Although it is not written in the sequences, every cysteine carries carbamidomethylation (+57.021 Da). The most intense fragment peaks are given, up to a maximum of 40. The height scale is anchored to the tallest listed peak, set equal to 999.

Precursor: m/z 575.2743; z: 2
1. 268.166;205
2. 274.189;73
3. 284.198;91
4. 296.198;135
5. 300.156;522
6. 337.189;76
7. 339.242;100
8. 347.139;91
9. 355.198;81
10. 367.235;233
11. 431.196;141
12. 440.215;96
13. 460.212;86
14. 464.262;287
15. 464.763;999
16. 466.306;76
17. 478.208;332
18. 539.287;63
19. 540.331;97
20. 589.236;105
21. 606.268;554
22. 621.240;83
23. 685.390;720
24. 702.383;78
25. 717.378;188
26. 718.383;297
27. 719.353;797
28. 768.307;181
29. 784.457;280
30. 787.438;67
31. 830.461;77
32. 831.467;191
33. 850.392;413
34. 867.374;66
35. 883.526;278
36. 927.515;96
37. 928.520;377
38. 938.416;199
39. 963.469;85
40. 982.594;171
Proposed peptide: ADLMIQGMDR [very high]
Chemical formula: C46H80N14O16S2 | Error: +1.9 ppm | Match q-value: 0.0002 | Protein: Isocitrate dehydrogenase [NADP] (icd, Q1D6J3) | Residues: 384-393 | Protein's organism: Myxococcus xanthus | Neutral mass: 1148.534 Da | Residues the ladder does not order: A1-D2, G7-R10
Identified fragments: 300.156 (b3), 431.196 (b4), 478.208 (y4), 589.236 (y5-NH3), 606.268 (y5), 719.353 (y6), 850.392 (y7), 963.469 (y8)

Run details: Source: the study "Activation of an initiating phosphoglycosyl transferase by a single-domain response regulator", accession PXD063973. organism=Myxococcus xanthus DK 1622. Conditions of this sample: strain: DK1622 background; material: cells. Digested with trypsin. Acquired on Orbitrap Exploris 480 with HCD.